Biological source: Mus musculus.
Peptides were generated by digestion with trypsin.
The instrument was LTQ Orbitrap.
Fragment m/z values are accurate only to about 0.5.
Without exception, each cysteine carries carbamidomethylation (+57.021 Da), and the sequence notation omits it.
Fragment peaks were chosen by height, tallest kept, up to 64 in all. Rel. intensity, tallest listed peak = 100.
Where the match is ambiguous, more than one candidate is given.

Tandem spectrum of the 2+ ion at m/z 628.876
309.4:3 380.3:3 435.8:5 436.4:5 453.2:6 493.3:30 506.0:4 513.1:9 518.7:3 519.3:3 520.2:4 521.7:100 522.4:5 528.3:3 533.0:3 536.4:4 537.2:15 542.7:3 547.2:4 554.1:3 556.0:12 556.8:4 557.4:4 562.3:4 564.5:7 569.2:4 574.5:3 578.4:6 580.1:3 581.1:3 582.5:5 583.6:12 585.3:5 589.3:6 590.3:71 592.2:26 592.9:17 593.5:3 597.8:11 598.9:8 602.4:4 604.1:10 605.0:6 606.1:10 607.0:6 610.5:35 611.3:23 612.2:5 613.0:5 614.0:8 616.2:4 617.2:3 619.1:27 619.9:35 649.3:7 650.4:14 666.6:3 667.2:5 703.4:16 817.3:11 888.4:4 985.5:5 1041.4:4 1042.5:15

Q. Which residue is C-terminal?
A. R, arginine.

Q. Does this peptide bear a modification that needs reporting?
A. Yes, this peptide has a heavy SILAC label on R12.

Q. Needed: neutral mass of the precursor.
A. Taking the proton mass 1.00728 off the m/z and then multiplying by 2 gives 1255.737 Da.

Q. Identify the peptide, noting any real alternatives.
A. TLGPANLPLAQR(+6) (0.99)

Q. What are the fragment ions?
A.
ion	m/z
y4	493.3
y10++	521.7
b6-NH3	537.2
y5	590.3
p-H2O++	619.9
b7-H2O	649.3
b7-NH3	650.4
y6	703.4
y7	817.3
y9	985.5
y10	1042.5